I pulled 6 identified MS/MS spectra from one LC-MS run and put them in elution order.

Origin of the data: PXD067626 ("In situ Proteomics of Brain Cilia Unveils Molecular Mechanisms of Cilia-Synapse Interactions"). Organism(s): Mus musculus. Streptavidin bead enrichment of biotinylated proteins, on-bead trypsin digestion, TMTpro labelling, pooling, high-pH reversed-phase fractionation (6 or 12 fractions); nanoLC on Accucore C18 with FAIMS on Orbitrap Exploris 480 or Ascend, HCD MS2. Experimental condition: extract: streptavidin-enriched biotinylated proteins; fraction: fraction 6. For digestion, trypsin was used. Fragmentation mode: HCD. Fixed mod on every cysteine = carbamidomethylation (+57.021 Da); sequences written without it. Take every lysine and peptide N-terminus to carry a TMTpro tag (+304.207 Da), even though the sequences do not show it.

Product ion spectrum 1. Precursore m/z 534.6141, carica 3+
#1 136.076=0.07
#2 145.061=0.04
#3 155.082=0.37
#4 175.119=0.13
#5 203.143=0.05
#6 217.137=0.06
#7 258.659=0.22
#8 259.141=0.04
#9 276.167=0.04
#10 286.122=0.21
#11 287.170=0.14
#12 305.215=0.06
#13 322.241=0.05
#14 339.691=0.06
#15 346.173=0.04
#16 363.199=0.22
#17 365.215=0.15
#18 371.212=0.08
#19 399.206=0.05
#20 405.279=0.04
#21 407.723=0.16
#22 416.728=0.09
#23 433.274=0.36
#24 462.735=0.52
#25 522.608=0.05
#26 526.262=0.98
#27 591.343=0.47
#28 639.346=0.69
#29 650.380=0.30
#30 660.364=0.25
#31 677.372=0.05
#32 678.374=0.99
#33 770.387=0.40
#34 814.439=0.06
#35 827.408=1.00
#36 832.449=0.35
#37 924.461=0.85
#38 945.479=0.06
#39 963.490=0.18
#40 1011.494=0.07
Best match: QTGSPGMIYSTR
How sure: 99%
Not ruled out: n/a
Mass error: +0.1 ppm | Explained intensity: 89% | Source protein: Voltage-gated potassium channel subunit beta-2 (Kcnab2, P62482)
Matched peaks: 136.076 (immonium Y), 145.061 (internal GS), 155.082 (internal PG), 175.119 (y1), 259.141 (y2-NH3), 276.167 (y2), 286.122 (internal PGM), 305.215 (whole tag), 346.173 (y3-NH3), 363.199 (y3), 399.206 (internal PGMI), 405.279 (a1), 433.274 (b1), 462.735 (y8^2), 526.262 (y4), 591.343 (b3), 639.346 (y5), 650.380 (a4), 660.364 (b4-H2O), 678.374 (b4), 770.387 (y6), 814.439 (b6-H2O), 827.408 (y7), 832.449 (b6), 924.461 (y8), 945.479 (b7-H2O), 963.490 (b7), 1011.494 (y9)

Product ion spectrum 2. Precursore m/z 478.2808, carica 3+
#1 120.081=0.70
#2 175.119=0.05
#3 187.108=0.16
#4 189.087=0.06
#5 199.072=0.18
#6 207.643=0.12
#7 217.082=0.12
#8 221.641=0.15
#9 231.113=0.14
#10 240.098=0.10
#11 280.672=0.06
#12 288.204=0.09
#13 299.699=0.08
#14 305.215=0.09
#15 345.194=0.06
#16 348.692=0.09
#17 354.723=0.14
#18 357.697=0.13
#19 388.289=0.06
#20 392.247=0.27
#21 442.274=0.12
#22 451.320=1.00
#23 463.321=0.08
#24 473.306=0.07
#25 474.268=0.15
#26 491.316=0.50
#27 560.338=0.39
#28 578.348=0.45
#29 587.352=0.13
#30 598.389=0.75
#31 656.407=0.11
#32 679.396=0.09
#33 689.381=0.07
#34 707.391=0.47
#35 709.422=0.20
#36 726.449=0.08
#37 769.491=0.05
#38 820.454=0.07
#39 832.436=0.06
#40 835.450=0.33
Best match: SVSEQFK
How sure: 99%
Not ruled out: n/a
Mass error: -0.9 ppm | Explained intensity: 77% | Source protein: ATPase GET3 (Get3, O54984)
Matched peaks: 120.081 (immonium F), 187.108 (internal VS), 189.087 (internal SE-CO), 199.072 (internal SE-H2O), 217.082 (internal SE), 299.699 (y2^2), 305.215 (whole tag), 392.247 (b1), 451.320 (y1), 463.321 (a2), 473.306 (b2-H2O), 491.316 (b2), 560.338 (b3-H2O), 578.348 (b3), 598.389 (y2), 679.396 (a4), 689.381 (b4-H2O), 707.391 (b4), 709.422 (y3-NH3), 726.449 (y3), 835.450 (b5)

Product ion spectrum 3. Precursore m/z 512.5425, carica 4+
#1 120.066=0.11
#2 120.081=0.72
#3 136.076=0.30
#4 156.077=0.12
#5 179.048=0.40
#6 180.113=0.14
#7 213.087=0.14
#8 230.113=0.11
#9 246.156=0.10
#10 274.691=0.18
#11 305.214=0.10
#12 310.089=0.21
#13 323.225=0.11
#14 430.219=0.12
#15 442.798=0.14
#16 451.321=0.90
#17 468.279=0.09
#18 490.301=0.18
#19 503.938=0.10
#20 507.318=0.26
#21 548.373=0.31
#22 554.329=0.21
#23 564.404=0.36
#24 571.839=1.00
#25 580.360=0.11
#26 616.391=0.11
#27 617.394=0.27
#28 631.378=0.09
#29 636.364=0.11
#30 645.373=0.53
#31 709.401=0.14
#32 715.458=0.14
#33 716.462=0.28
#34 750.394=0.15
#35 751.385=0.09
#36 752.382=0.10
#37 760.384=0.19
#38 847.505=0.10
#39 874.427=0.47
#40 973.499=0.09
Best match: REYLLQYNDPK
How sure: 90%
Not ruled out: n/a
Mass error: +0.7 ppm | Explained intensity: 25% | Source protein: NADH dehydrogenase [ubiquinone] 1 beta subcomplex subunit 4 (Ndufb4, Q9CQC7)
Matched peaks: 136.076 (immonium Y), 274.691 (y2^2), 305.214 (whole tag), 451.321 (y1), 490.301 (b5^2), 548.373 (y2), 554.329 (b6^2), 750.394 (b9^2)

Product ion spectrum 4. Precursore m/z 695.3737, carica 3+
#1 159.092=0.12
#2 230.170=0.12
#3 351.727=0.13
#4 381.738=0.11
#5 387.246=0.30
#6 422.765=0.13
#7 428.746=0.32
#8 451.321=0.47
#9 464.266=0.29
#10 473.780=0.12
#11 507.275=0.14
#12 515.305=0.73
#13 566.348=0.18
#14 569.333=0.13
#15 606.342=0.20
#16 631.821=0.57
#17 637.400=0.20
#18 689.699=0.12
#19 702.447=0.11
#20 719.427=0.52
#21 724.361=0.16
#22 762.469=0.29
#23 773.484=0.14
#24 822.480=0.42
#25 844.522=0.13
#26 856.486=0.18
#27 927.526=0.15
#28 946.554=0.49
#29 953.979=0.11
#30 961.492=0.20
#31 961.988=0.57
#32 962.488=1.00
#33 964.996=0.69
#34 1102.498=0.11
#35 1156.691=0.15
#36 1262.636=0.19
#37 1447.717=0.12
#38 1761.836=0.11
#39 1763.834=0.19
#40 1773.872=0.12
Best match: LWREEEDGQWK
How sure: 90%
Not ruled out: n/a
Mass error: +0.4 ppm | Explained intensity: 23% | Source protein: Protein SEC13 homolog (Sec13, Q9D1M0)
Matched peaks: 159.092 (immonium W), 451.321 (y1), 631.821 (b7^2), 637.400 (y2), 689.699 (prec-NH3^3), 724.361 (b9^2), 822.480 (y4), 1262.636 (b7), 1447.717 (b9)

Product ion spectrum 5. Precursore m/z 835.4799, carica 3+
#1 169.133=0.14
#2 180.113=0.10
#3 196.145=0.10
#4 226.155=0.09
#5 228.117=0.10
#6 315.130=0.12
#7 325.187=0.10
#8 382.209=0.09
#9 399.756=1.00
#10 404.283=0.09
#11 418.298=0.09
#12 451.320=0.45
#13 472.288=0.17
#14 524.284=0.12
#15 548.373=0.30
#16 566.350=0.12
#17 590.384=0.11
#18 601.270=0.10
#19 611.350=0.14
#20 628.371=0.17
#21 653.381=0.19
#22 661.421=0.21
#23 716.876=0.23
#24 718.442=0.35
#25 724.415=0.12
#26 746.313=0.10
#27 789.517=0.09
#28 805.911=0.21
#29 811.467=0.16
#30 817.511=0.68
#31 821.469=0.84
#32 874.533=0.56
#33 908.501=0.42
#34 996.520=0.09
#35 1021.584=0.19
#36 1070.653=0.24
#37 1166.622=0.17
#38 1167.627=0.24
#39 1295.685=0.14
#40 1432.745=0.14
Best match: LTAAGVGPVQGEVLSPASDK
How sure: 99%
Not ruled out: n/a
Mass error: +1.4 ppm | Explained intensity: 55% | Source protein: Erythrocyte membrane protein band 4.1 like 1 (Epb41l1, E9PV14)
Matched peaks: 315.130 (internal QGE), 325.187 (internal PVQ), 382.209 (internal GPVQ), 418.298 (b1), 451.320 (y1), 566.350 (y2), 590.384 (b3), 653.381 (y3), 661.421 (b4), 718.442 (b5), 724.415 (y4), 789.517 (a6), 817.511 (b6), 821.469 (y5), 874.533 (b7), 908.501 (y6), 1021.584 (y7), 1070.653 (b9)

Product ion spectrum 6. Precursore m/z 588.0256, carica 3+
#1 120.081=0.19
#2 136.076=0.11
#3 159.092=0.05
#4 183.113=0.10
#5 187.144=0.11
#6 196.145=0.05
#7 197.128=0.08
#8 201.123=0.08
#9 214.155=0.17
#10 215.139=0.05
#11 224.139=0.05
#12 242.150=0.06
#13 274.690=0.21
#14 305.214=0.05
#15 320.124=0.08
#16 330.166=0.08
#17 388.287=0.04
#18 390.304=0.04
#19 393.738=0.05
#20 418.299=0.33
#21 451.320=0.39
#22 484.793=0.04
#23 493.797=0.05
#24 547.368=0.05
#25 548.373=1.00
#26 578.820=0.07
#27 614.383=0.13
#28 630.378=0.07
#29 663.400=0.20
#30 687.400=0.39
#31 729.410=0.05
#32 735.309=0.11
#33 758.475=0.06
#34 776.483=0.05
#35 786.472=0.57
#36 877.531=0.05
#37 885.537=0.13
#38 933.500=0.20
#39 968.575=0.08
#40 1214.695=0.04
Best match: IPDGVVTLDPK
How sure: 99%
Not ruled out: n/a
Mass error: +0.9 ppm | Explained intensity: 73% | Source protein: Calsyntenin-1 (Clstn1, Q9EPL2)
Matched peaks: 183.113 (internal VT-H2O), 187.144 (internal TL-CO), 197.128 (internal TL-H2O), 201.123 (internal VT), 215.139 (internal TL), 274.690 (y2^2), 305.214 (whole tag), 330.166 (internal TLD), 390.304 (a1), 418.299 (b1), 451.320 (y1), 548.373 (y2), 630.378 (b3), 663.400 (y3), 687.400 (b4), 758.475 (y4-H2O), 776.483 (y4), 786.472 (b5), 877.531 (y5), 885.537 (b6), 968.575 (b7-H2O), 1214.695 (b9)